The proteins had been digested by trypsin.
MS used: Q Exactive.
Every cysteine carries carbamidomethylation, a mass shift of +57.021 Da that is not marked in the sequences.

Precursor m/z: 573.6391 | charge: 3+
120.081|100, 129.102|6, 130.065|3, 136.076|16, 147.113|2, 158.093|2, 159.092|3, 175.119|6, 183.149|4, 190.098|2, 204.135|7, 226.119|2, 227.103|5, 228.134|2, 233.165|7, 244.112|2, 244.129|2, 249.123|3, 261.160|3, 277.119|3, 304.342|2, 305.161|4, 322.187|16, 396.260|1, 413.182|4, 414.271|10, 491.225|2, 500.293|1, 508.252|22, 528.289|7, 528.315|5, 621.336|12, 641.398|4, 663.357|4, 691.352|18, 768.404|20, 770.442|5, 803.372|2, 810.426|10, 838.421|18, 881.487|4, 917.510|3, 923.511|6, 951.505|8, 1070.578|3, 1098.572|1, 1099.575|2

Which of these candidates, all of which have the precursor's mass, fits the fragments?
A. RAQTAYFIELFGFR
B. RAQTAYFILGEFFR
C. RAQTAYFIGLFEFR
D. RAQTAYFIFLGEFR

Candidate D. b and y ions with a match: 8 for A, 8 for B, 9 for C and 12 for D.

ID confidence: very strong, 99%
Assigned peaks:
mz,ion
120.08,F immonium
136.08,Y immonium
158.09,y1-NH3+
175.12,y1+
226.12,y3++
233.17,internal FI-CO
249.12,internal EF-CO
261.16,internal FI
277.12,internal EF
305.16,y2-NH3+
322.19,y2+
491.23,y4-NH3+
500.29,a5+
508.25,y4+
528.29,b5+
621.34,y5+
663.36,a6+
691.35,b6+
768.40,y6+
810.43,a7+
838.42,b7+
881.49,y7+
923.51,a8+
951.51,b8+
1070.58,a9+
1098.57,b9+